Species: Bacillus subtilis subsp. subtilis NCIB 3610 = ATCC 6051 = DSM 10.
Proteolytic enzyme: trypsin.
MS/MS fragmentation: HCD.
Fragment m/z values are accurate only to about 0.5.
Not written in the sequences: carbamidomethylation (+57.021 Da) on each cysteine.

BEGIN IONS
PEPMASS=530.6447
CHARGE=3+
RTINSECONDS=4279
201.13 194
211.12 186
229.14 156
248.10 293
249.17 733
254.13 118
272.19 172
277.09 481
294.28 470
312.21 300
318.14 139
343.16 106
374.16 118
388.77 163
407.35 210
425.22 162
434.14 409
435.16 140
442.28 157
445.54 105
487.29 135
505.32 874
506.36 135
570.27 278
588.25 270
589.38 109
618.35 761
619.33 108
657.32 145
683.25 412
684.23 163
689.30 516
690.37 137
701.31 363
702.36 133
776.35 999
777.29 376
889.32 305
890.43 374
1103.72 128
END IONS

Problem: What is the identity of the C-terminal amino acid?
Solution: That is lysine (K).

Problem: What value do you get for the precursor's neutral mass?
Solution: A neutral mass of 1588.912 Da follows from (m/z − 1.00728) × 3.

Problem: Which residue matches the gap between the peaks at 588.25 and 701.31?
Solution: With a residue mass of 113.08, leucine or isoleucine (L/I) matches the gap of 113.06.

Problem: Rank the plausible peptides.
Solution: FEPITILSALASVTK
Confidence in the match: 0.99
Next best: none close

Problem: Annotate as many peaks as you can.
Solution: 248.10 -> y2 | 249.17 -> a2 | 277.09 -> b2 | 374.16 -> b3 | 388.77 -> y8^2 | 434.14 -> y4 | 435.16 -> y4 isotope | 442.28 -> b8-H2O^2 | 445.54 -> y9^2 | 505.32 -> y5 | 506.36 -> y5 isotope | 588.25 -> b5 | 589.38 -> b5 isotope | 618.35 -> y6 | 619.33 -> y6 isotope | 657.32 -> y13^2 | 689.30 -> y7 | 690.37 -> y7 isotope | 701.31 -> b6 | 702.36 -> b6 isotope | 776.35 -> y8 | 777.29 -> y8 isotope | 1103.72 -> y11

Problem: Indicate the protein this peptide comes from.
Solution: N-acetyl-S-alkylcysteine sulfoxide monooxygenase (cmoJ, O34974), residues 74 to 88.

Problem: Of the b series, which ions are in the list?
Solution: b2, b3, b5 and b6.

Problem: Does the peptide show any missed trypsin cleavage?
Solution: No missed cleavages.